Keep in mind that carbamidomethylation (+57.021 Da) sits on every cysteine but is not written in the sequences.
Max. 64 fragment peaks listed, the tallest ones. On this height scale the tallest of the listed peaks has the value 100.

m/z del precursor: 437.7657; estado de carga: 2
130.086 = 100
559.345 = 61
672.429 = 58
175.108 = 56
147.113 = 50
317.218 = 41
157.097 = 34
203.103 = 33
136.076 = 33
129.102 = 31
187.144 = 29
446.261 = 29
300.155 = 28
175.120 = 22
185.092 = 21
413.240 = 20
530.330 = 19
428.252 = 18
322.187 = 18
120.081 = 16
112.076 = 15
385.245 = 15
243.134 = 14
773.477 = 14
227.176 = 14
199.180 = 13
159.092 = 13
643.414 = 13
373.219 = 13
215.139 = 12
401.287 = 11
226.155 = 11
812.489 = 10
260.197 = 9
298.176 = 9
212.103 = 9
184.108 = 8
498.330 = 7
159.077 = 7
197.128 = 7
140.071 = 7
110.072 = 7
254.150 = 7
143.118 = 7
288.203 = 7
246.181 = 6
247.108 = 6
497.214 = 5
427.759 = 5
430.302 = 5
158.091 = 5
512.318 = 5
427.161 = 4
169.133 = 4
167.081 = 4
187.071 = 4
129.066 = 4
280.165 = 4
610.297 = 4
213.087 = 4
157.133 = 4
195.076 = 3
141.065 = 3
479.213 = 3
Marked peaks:
- y1 +K, 147.113
- y2 +I, 260.197
- y3 +G, 317.218
- y4 +E, 446.261
- y5 +L, 559.345
- y6 +I, 672.429
- y7 +T, 773.477
- b2 +TT, 203.103
- y1-H2O, 129.102
- y1-NH3, 130.086
- y4-H2O, 428.252
- b2-H2O, 185.092
- b3-H2O, 298.176
- a2, 175.108
- EG-CO internal, 159.077
- EG internal, 187.071
- TI-CO internal, 187.144
- TI-H2O internal, 197.128
- IL-CO internal, 199.180
- TI internal, 215.139
- IL internal, 227.176
- LE internal, 243.134
- LEG internal, 300.155
- ILEG internal, 413.240
Sequences that fit:
1. TTILEGIK (confidence 0.99)
Molecular formula: C39H71N9O13
Calculated monoisotopic mass: 873.5171 Da
Share of listed intensity explained: 64%
Bonds covered: 7 of 7

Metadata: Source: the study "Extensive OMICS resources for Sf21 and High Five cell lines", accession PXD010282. Species in the dataset: Spodoptera frugiperda and Trichoplusia ni. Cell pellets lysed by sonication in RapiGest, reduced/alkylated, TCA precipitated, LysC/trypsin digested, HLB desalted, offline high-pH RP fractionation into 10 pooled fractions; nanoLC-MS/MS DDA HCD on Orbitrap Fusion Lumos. The protease here was trypsin. Multiply charged fragments may be listed at their singly charged m/z, since the data were charge-deconvoluted.